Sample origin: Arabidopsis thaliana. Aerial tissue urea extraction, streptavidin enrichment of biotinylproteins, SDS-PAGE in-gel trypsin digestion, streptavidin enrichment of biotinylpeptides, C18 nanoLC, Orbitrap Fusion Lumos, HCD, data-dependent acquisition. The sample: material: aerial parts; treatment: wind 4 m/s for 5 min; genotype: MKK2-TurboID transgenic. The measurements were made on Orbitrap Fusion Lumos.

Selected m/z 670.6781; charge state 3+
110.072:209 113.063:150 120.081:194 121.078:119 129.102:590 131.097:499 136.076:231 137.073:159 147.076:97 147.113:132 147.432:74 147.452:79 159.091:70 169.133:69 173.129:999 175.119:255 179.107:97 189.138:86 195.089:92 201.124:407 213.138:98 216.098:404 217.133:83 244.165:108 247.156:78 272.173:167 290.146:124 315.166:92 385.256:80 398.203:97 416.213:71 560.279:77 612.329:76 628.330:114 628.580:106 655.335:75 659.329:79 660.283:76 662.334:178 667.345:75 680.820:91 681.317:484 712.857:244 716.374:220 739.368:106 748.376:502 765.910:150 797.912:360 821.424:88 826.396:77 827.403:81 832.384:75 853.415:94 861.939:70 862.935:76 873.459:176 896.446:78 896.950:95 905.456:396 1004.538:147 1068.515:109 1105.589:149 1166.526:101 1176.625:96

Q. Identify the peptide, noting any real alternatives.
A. SISQVATM[Oxidation]ATSSSTEKLPR (0.99)

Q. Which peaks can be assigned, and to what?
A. 173.129 a2; 175.119 y1; 201.124 b2; 216.098 int(SQ); 272.173 y2; 315.166 int(SQV); 385.256 y3; 398.203 b4-18; 416.213 b4; 662.334 y12^2; 712.857 y13^2; 716.374 y14-64^2; 739.368 y14-18^2; 748.376 y14^2; 765.910 y15-64^2; 797.912 y15^2; 861.939 y16^2; 896.446 y17-18^2; 896.950 y17-17^2; 1004.538 y9; 1105.589 y10; 1176.625 y11

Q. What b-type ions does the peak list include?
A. b2 and b4.

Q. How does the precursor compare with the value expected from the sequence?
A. The computed m/z is 670.6772; the error is therefore +1.3 ppm.

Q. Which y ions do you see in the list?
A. y1, y2, y3, y9, y10, y11, y12, y13, y14, y15 and y16.

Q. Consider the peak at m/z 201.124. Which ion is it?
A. At m/z 201.124 the ion is b2, which denotes the first 2 residues (SI), charge 1+.